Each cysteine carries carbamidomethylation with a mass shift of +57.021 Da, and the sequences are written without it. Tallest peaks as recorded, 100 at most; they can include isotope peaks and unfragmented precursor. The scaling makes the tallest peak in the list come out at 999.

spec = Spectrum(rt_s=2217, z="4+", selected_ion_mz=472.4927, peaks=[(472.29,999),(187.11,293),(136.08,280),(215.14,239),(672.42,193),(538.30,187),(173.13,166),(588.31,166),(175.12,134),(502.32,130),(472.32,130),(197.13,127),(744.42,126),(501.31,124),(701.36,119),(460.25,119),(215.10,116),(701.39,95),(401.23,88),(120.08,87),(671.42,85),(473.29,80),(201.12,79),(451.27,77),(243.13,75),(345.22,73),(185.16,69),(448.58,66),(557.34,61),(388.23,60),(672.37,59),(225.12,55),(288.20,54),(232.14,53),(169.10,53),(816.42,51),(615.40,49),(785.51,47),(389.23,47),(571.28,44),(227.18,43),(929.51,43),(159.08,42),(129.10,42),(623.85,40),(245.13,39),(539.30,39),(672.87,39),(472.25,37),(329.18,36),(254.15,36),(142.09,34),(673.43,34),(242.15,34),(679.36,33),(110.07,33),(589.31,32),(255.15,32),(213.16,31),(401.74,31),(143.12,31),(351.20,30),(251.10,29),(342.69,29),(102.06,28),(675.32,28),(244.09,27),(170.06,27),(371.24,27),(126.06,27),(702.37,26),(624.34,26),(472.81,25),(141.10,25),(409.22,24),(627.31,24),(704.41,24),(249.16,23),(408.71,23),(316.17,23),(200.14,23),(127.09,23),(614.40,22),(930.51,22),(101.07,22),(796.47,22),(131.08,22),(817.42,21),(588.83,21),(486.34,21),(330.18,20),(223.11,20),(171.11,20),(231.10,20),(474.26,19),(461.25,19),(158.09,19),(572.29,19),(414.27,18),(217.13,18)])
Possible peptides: {"DVVDDPAFVLHGNHPVR": "99%"}
Elemental formula: C84H127N25O25; Protein match: Possible bifunctional enzyme long-chain acyl-CoA synthase and lipase (Rv1683, O33185); Residues: 712-728; Species: Mycobacterium tuberculosis; Order not shown by the fragments: D1-V2, V3-D5, A7-V9, G12-H14, P15-V16
Fragment assignments: 187.11: a2, 175.12: y1, 215.10: b2, 120.08: F immonium, 448.58: y12+++, 672.37: y12++, 816.42: y7, 929.51: y8, 623.85: y11++, 672.87: y12++ isotope, 679.36: y6, 110.07: H immonium, 371.24: y3, 409.22: y7++ isotope, 408.71: y7++, 930.51: y8 isotope, 817.42: y7 isotope, 158.09: y1-NH3
Likely interfering peptide: ASLGIIAAAR, charge 2, m/z 471.79; its peaks: 159.08: b2, 329.18: b4, 388.23: y4, 501.31: y5, 614.40: y6, 671.42: y7

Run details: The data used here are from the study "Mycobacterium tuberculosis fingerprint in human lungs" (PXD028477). The study covers Homo sapiens and Mycobacterium tuberculosis H37Rv. The sample: material: exhaled breath condensate; extract: total protein, trypsin digest. Digestion enzyme: trypsin. Mass spectrometer: Q Exactive HF-X.